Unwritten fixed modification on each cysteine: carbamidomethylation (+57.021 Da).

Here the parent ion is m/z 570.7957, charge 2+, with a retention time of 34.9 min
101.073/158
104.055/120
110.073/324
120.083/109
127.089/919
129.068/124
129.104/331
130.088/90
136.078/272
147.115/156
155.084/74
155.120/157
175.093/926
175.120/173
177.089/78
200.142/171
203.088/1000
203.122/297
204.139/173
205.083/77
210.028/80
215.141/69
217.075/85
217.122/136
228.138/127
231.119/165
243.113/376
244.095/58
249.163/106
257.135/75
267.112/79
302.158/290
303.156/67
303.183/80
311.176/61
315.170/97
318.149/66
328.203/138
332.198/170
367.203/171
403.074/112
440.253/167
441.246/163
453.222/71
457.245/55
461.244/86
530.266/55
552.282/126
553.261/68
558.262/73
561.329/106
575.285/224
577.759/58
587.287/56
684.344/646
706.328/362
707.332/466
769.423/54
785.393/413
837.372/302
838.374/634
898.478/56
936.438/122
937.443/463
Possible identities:
1. GANITPGYYGK [99%]
Modified residues: none
Molecular formula: C52H77N13O16
Theoretical neutral mass: 1139.5611 Da
Mass error: +13.8 ppm
Intensity explained: 28%
Backbone bonds with an ion: 9 of 10
From protein: 2-succinylbenzoate--CoA ligase (menE, A0A291KHQ6)
Residues: 341-351
Organism: Brochothrix thermosphacta
Order taken from the database: G1-A2
Peak labels:
101.073/158 a2
104.055/120 n/a
110.073/324 n/a
120.083/109 n/a
127.089/919 n/a
129.068/124 b2
129.104/331 y1-H2O
130.088/90 y1-NH3
136.078/272 imm Y
147.115/156 y1
155.084/74 n/a
155.120/157 n/a
175.093/926 n/a
175.120/173 n/a
177.089/78 n/a
200.142/171 n/a
203.088/1000 n/a
203.122/297 n/a
204.139/173 y2
205.083/77 n/a
210.028/80 n/a
215.141/69 n/a
217.075/85 n/a
217.122/136 n/a
228.138/127 n/a
231.119/165 n/a
243.113/376 b3
244.095/58 n/a
249.163/106 n/a
257.135/75 n/a
267.112/79 n/a
302.158/290 n/a
303.156/67 n/a
303.183/80 n/a
311.176/61 n/a
315.170/97 n/a
318.149/66 int. PGY
328.203/138 n/a
332.198/170 n/a
367.203/171 y3
403.074/112 n/a
440.253/167 n/a
441.246/163 n/a
453.222/71 n/a
457.245/55 b5
461.244/86 n/a
530.266/55 y4
552.282/126 n/a
553.261/68 n/a
558.262/73 n/a
561.329/106 n/a
575.285/224 n/a
577.759/58 n/a
587.287/56 y5
684.344/646 y6
706.328/362 n/a
707.332/466 n/a
769.423/54 n/a
785.393/413 y7
837.372/302 n/a
838.374/634 n/a
898.478/56 y8
936.438/122 n/a
937.443/463 b9
Looks chimeric with: AMVMMNEQGK [z=2] - b2 203.088, b3 302.158, y3 332.198, y4 461.244, y5 575.285, y6 706.328, y7 837.372, y8 936.438

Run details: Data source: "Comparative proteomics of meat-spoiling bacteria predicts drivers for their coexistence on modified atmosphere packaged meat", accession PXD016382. Sample details: material: bacterial cells; medium: meat simulation medium; time: exponential growth phase. Proteins were cut into peptides with trypsin. Instrument: Q Exactive HF-X (fragmentation by HCD).